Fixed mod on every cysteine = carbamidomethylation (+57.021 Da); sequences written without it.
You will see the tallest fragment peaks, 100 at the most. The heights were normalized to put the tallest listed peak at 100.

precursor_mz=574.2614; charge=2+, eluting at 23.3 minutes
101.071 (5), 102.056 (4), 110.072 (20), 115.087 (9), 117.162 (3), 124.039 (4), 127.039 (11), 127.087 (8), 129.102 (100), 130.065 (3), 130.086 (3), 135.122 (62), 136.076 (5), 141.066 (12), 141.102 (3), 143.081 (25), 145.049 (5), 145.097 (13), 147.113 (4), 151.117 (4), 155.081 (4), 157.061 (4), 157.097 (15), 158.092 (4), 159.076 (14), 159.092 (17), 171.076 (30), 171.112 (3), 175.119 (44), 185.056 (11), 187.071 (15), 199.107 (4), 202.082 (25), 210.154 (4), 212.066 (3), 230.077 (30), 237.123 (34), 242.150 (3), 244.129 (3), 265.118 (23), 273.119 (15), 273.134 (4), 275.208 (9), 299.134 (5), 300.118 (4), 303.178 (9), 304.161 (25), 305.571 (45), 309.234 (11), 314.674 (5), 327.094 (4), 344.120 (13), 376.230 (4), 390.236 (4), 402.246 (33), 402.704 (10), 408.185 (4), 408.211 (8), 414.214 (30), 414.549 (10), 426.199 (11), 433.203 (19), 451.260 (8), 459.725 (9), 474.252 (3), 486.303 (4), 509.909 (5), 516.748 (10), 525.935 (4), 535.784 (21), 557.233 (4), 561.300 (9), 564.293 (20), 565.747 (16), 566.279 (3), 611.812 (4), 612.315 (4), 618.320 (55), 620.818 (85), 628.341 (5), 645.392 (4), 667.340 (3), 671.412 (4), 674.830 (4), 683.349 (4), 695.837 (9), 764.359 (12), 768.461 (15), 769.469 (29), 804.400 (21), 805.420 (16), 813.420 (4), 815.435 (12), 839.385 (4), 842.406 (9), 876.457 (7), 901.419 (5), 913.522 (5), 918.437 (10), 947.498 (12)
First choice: DNNWGKEER - 99%
Modifications: none
Formula: C47H70N16O18
Error: +2.5 ppm
Share of listed intensity explained: 25%
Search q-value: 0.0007
Source protein: Galectin-3 (Lgals3, P16110)
Protein positions: 192-200
Organism: Mus musculus
Observed mass: 1146.508 Da
Residues whose order the peaks leave open: none
Ions assigned: 102.056 -> imm(E), 158.092 -> y1-17, 159.092 -> imm(W), 175.119 -> y1, 202.082 -> a2, 212.066 -> b2-18, 230.077 -> b2, 304.161 -> y2, 327.094 -> b3-17, 344.120 -> b3, 402.704 -> y6^2, 433.203 -> y3, 459.725 -> y7^2, 516.748 -> y8^2, 561.300 -> y4, 565.747 -> prec-17^2, 618.320 -> y5, 804.400 -> y6, 901.419 -> y7-17, 918.437 -> y7

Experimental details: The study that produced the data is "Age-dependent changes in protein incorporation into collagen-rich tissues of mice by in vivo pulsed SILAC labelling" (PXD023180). Sample: Mus musculus. Sample details: treatment: pulsed SILAC heavy lysine diet. The digestion used trypsin. Fragmented using HCD.